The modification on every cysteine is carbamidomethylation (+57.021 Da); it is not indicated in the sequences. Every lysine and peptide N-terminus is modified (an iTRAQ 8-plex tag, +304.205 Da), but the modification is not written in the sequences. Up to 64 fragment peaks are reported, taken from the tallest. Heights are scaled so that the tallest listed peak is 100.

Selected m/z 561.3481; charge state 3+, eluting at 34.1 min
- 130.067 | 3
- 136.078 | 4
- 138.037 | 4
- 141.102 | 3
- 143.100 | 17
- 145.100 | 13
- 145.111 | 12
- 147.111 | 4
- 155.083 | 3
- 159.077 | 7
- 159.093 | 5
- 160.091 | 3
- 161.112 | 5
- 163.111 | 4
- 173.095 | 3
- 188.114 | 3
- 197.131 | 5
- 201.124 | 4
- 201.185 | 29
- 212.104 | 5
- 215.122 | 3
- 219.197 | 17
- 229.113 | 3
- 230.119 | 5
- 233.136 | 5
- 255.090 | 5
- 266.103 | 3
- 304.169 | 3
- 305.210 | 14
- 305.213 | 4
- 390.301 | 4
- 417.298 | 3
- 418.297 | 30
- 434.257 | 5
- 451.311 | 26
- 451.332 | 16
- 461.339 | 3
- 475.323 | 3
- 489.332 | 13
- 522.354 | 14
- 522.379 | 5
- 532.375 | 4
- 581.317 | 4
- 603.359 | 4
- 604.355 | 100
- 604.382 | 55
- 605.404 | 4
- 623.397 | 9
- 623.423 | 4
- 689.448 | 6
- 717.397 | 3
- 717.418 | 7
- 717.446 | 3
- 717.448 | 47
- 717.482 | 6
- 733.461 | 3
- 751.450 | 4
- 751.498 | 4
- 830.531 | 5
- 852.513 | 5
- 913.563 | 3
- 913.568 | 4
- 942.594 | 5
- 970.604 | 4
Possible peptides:
1) LADILTGATAK, 99%
Modifications: only the fixed ones
Molecular formula: C61[13C]14H132N18[15N]2O22
Bonds covered: 9 of 10
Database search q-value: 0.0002
Observed mass: 1681.022 Da
Order not shown by the fragments: G7-A8
Explained peaks: 451.31 y1, 522.35 y2, 623.40 y3, 751.45 y5, 852.51 y6, 418.30 b1, 489.33 b2, 604.36 b3, 717.45 b4, 830.53 b5, 605.40 y3-H2O, 733.46 y5-H2O, 913.57 b6-H2O, 970.60 b7-H2O, 390.30 a1, 461.34 a2, 689.45 a4, 305.21 whole tag

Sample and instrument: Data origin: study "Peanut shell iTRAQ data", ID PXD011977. The sample comes from Arachis hypogaea. Sample conditions: run type: fraction series; material: shell; extract: high-pH reversed-phase peptide fraction; itraq channels: mixed treatment conditions. Digested with trypsin. The mass spectrometer was TripleTOF 5600.